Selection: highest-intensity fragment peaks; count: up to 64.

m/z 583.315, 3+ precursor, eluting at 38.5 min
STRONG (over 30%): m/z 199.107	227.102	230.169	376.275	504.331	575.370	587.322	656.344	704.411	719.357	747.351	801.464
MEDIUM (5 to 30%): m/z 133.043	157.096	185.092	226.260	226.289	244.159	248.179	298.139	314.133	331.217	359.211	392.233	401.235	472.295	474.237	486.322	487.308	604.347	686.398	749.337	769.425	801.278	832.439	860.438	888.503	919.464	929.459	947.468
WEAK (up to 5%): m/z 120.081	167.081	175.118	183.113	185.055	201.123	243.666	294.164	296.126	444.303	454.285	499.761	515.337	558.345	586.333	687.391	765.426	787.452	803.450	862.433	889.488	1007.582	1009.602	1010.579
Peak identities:
133.043,imm(C(cam))
157.096,internal SP-28
167.081,internal SP-18
183.113,internal LS-18
185.092,internal SP
199.107,internal PE-28
201.123,internal LS
227.102,internal PE
230.169,tag ion
244.159,y2-17^2
298.139,internal PEA
314.133,internal SPE
331.217,a1
359.211,b1
376.275,y1
392.233,y5-18^2
401.235,y5^2
444.303,a2
454.285,b2-18
472.295,b2
486.322,y2-18
487.308,y2-17
504.331,y2
558.345,y3-17
575.370,y3
587.322,b3
686.398,y4-18
687.391,y4-17
704.411,y4
719.357,a4
747.351,b4
801.464,y5
832.439,a5
860.438,b5
888.503,y6
929.459,b6-18
947.468,b6
Rank 1: (+229.16)-EIDC(+57.02)LSPEAQK(+229.16)
Assignment confidence: high
Modifications: a TMT 6/10/11-plex tag on the N-terminus, carbamidomethylation on C4 and a TMT 6/10/11-plex tag on K11; Chemical formula: C69[13C]8H128N16[15N]2O25S; Theoretical neutral mass: 1746.9228 Da; Bonds covered: 10 of 10; From protein: Leucine-rich repeat flightless-interacting protein 1 (LRRFIP1, Q32MZ4); Protein's organism: Homo sapiens; Stretches of unproven order: none

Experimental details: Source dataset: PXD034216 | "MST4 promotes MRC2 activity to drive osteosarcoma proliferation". Organism(s): Homo sapiens. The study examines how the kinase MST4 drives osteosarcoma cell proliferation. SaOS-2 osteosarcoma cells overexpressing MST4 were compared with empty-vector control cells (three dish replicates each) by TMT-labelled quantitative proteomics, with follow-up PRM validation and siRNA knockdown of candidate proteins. Experimental condition: strain: SaOS-2; material: osteosarcoma cells; tmt mix: MST4 overexpression and empty vector control, three replicates each. Cleavage enzyme: trypsin. Spectra were acquired by HCD fragmentation; the instrument was Orbitrap Fusion.